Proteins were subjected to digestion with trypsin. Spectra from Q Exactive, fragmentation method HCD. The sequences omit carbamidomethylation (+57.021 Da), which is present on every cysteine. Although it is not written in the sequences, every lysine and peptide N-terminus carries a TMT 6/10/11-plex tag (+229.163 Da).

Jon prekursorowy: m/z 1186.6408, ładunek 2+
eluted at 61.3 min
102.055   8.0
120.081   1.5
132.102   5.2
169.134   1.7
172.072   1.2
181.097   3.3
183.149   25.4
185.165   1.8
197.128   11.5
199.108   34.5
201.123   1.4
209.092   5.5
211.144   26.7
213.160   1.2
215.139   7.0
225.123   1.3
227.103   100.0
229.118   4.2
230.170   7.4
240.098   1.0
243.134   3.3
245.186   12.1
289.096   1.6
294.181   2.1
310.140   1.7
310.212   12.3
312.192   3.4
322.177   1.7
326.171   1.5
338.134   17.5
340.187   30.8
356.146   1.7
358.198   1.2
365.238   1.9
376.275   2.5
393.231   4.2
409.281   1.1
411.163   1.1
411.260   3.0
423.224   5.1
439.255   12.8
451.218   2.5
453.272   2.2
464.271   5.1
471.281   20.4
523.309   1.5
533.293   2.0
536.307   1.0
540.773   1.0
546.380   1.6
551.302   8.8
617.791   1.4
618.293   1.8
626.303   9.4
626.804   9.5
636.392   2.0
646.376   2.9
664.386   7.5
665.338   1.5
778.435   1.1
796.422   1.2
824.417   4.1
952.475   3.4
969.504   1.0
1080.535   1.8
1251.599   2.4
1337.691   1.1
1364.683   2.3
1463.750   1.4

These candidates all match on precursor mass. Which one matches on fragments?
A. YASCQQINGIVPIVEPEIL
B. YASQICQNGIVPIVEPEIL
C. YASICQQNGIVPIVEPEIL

Pick C, YASICQQNGIVPIVEPEIL. Matched fragment ions of the b and y series: 10 for A, 11 for B and 13 for C.

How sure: very high
Annotated peaks: 471.281 -> y4 | 245.186 -> y2 | 551.302 -> b3 | 102.055 -> imm(E) | 664.386 -> b4 | 230.170 -> tag ion | 132.102 -> y1 | 464.271 -> b2 | 393.231 -> b1 | 824.417 -> b5 | 952.475 -> b6 | 646.376 -> b4-H2O | 1251.599 -> b9 | 1364.683 -> b10 | 453.272 -> y4-H2O | 636.392 -> a4 | 533.293 -> b3-H2O | 365.238 -> a1 | 1080.535 -> b7 | 523.309 -> a3 | 1463.750 -> b11 | 796.422 -> a5